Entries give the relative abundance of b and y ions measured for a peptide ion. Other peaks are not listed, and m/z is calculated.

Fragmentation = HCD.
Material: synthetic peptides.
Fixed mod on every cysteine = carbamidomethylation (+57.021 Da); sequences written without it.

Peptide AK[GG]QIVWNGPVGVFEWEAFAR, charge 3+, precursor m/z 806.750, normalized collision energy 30
175.119 8 [y1]
246.156 10 [y2]
297.156 1 [y5^2+]
314.182 9 [b2]
390.195 2 [y6^2+]
393.224 13 [y3]
442.241 12 [b3]
464.262 25 [y4]
477.761 2 [b7^2+]
506.272 9 [b8^2+]
528.251 4 [y8^2+]
554.799 3 [b9^2+]
555.325 15 [b4]
593.304 30 [y5]
632.844 4 [b11^2+]
654.393 35 [b5]
682.378 3 [b12^2+]
704.356 16 [y12^2+]
732.867 8 [y13^2+]
779.383 64 [y6]
789.889 1 [y14^2+]
840.473 14 [b6]
882.928 3 [y15^2+]
908.426 51 [y7]
954.516 9 [b7]
1011.537 15 [b8]
1055.495 100 [y8]
1154.563 17 [y9]
1207.658 3 [b10]
1211.584 53 [y10]
1264.680 6 [b11]
1310.653 7 [y11]
1363.748 4 [b12]
1407.706 7 [y12]
1464.727 6 [y13]
1578.770 2 [y14]

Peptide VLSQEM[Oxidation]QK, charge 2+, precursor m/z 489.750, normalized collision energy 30
147.113 4 [y1]
213.160 31 [b2]
275.171 2 [y2]
383.674 3 [y6^2+]
422.207 4 [y3]
440.216 3 [y7^2+]
551.249 12 [y4]
679.308 11 [y5]
766.340 100 [y6]
879.424 13 [y7]

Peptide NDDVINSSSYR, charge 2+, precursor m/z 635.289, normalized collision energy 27
175.119 5 [y1]
230.077 50 [b2]
338.182 2 [y2]
345.104 72 [b3]
413.706 2 [y7^2+]
425.214 6 [y3]
444.173 40 [b4]
512.246 15 [y4]
557.257 6 [b5]
599.278 24 [y5]
671.299 1 [b6]
713.321 91 [y6]
826.405 100 [y7]
925.474 21 [y8]
1040.501 28 [y9]
1155.528 3 [y10]

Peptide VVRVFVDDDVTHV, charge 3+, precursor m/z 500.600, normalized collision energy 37
118.086 2 [y1]
178.126 1 [b3^2+]
199.144 8 [b2]
227.660 2 [b4^2+]
255.145 88 [y2]
301.195 4 [b5^2+]
355.245 34 [b3]
356.193 45 [y3]
454.314 28 [b4]
455.261 14 [y4]
570.288 15 [y5]
601.382 100 [b5]
651.328 3 [y11^2+]
685.315 10 [y6]
691.857 1 [b12^2+]
700.450 11 [b6]
700.862 2 [y12^2+]
800.342 17 [y7]
815.477 10 [b7]
899.411 2 [y8]
930.504 3 [b8]
1045.531 6 [b9]

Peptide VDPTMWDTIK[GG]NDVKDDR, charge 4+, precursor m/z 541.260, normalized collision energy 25
175.119 2 [y1]
215.103 22 [b2]
290.146 5 [y2]
316.672 8 [y5^2+]
405.173 1 [y3]
406.214 2 [y9^3+]
431.207 2 [y7^2+]
439.897 4 [y10^3+]
533.268 2 [y4]
540.266 2 [y12^3+]
544.244 1 [b5]
552.276 12 [y8^2+]
583.946 3 [y13^3+]
608.818 5 [y9^2+]
617.628 3 [y14^3+]
632.336 1 [y5]
649.979 100 [y15^3+]
651.313 2 [b10^2+]
659.341 8 [y10^2+]
688.321 12 [y16^3+]
716.855 9 [y11^2+]
747.363 1 [y6]
809.895 14 [y12^2+]
875.415 11 [y13^2+]
925.939 7 [y14^2+]

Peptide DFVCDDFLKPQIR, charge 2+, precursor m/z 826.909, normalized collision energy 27
175.119 29 [y1]
263.103 35 [b2]
362.171 13 [b3]
451.285 7 [y7^2+]
513.314 100 [y4]
522.202 7 [b4]
641.409 26 [y5]
646.327 40 [y10^2+]
695.861 47 [y11^2+]
752.256 11 [b6]
754.493 15 [y6]
769.395 22 [y12^2+]
899.324 13 [b7]
901.562 11 [y7]
1012.408 13 [b8]
1016.589 21 [y8]
1131.616 23 [y9]
1291.646 39 [y10]

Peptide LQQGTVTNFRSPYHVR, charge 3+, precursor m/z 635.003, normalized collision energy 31
175.119 4 [y1]
242.150 18 [b2]
588.307 2 [y9^2+]
638.831 12 [y10^2+]
688.365 9 [y11^2+]
738.889 6 [y12^2+]
758.394 4 [y6]
767.400 42 [y13^2+]
831.429 100 [y14^2+]
895.458 4 [y15^2+]

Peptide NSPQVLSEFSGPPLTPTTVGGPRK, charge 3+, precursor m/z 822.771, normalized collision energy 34
147.113 5 [y1]
202.082 9 [b2]
299.135 6 [b3]
400.267 3 [y3]
427.194 6 [b4]
456.767 12 [y9^2+]
507.291 6 [y10^2+]
514.310 20 [y5]
526.262 6 [b5]
612.359 8 [y12^2+]
613.378 7 [y6]
639.346 4 [b6]
660.885 41 [y13^2+]
689.396 3 [y14^2+]
714.426 11 [y7]
732.912 5 [y15^2+]
806.446 3 [y16^2+]
815.473 10 [y8]
912.526 100 [y9]
971.026 3 [y19^2+]
1013.574 29 [y10]
1089.521 3 [b10]
1126.658 8 [y11]
1146.543 3 [b11]
1223.711 38 [y12]
1320.763 13 [y13]
1377.785 14 [y14]
1464.817 7 [y15]

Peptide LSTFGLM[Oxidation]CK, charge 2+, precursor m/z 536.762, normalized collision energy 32
147.113 11 [y1]
201.123 27 [b2]
302.171 1 [b3]
307.143 24 [y2]
386.180 22 [y6^2+]
436.704 7 [y7^2+]
454.179 27 [y3]
567.263 15 [y4]
624.284 100 [y5]
771.353 75 [y6]
872.400 46 [y7]
959.432 48 [y8]

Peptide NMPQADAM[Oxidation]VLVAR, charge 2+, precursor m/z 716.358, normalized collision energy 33
175.119 7 [y1]
246.091 9 [b2]
246.156 11 [y2]
343.143 4 [b3]
345.224 10 [y3]
458.309 9 [y4]
545.290 4 [y10^2+]
557.377 8 [y5]
593.816 100 [y11^2+]
659.336 3 [y12^2+]
704.412 6 [y6]
775.449 13 [y7]
890.476 18 [y8]
961.514 41 [y9]
1089.572 9 [y10]
1186.625 26 [y11]

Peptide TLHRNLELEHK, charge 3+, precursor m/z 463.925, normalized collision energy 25
147.113 8 [y1]
215.139 11 [b2]
254.653 1 [b4^2+]
284.172 10 [y2]
311.675 4 [b5^2+]
352.198 3 [b3]
368.217 7 [b6^2+]
413.214 1 [y3]
432.738 11 [b7^2+]
489.280 4 [b8^2+]
508.299 2 [b4]
519.788 10 [y8^2+]
526.298 8 [y4]
553.801 10 [b9^2+]
588.318 100 [y9^2+]
622.342 11 [b5]
644.860 5 [y10^2+]
655.341 6 [y5]
864.469 3 [b7]
977.553 1 [b8]
1106.595 6 [b9]

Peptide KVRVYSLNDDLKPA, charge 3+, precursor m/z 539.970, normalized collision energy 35
187.108 100 [y2]
315.203 9 [y3]
323.705 3 [b5^2+]
367.221 6 [b6^2+]
384.272 3 [b3]
423.763 6 [b7^2+]
428.287 3 [y4]
443.237 1 [y8^2+]
480.785 4 [b8^2+]
483.340 2 [b4]
538.298 5 [b9^2+]
543.314 2 [y5]
595.812 14 [b10^2+]
646.404 5 [b5]
652.354 2 [b11^2+]
658.341 3 [y6]
716.401 8 [b12^2+]
733.436 7 [b6]
772.384 5 [y7]
960.562 2 [b8]
1075.589 2 [b9]
1190.616 11 [b10]
1303.700 3 [b11]

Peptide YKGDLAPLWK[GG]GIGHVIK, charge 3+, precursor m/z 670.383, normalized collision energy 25
147.113 14 [y1]
260.197 7 [y2]
292.166 25 [b2]
373.198 2 [b7^2+]
464.214 3 [b4]
483.298 9 [y8^2+]
496.324 3 [y4]
553.346 10 [y5]
576.338 11 [y9^2+]
643.848 12 [b10^2+]
648.335 17 [b6]
666.430 4 [y6]
681.406 44 [y11^2+]
716.925 9 [y12^2+]
723.451 40 [y7]
728.901 3 [b12^2+]
773.467 4 [y13^2+]
830.980 7 [y14^2+]
858.472 12 [b8]
859.491 100 [y15^2+]
875.475 8 [b15^2+]
923.539 6 [y16^2+]
932.017 6 [b16^2+]
965.589 9 [y8]
1044.551 4 [b9]
1151.668 4 [y9]
1361.805 6 [y11]